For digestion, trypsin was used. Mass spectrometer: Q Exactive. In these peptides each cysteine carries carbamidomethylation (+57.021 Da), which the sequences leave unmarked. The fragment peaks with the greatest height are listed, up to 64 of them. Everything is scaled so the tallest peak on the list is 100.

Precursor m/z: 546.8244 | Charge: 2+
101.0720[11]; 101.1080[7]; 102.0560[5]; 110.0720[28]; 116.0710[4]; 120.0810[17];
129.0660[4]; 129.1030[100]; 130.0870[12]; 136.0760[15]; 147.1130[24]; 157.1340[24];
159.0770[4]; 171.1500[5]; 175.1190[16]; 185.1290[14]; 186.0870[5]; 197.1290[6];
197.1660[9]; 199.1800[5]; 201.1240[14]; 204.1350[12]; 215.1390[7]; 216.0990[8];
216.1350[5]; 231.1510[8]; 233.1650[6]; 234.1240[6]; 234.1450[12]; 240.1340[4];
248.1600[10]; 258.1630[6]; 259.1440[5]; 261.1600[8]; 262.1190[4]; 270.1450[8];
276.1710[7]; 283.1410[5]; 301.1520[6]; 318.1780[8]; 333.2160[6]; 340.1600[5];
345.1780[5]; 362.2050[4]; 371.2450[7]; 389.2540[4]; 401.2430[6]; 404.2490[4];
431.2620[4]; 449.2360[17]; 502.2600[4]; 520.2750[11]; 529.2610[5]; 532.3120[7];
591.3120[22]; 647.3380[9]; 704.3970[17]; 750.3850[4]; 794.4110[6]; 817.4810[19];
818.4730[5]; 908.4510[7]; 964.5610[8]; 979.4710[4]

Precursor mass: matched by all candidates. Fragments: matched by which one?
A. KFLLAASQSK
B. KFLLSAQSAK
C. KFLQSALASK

The answer is A, KFLLAASQSK.

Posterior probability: 99%
Assigned peaks: [(129.1030, "y1-H2O"), (147.1130, "y1"), (591.3120, "y6"), (817.4810, "y8"), (120.0810, "immonium F"), (704.3970, "y7"), (449.2360, "y4"), (130.0870, "y1-NH3"), (234.1450, "y2"), (520.2750, "y5"), (101.0720, "immonium Q"), (964.5610, "y9"), (371.2450, "b3-H2O"), (101.1080, "a1"), (276.1710, "b2"), (258.1630, "b2-H2O"), (259.1440, "b2-NH3"), (216.1350, "y2-H2O"), (345.1780, "y3-NH3"), (389.2540, "b3"), (362.2050, "y3"), (502.2600, "y5-H2O")]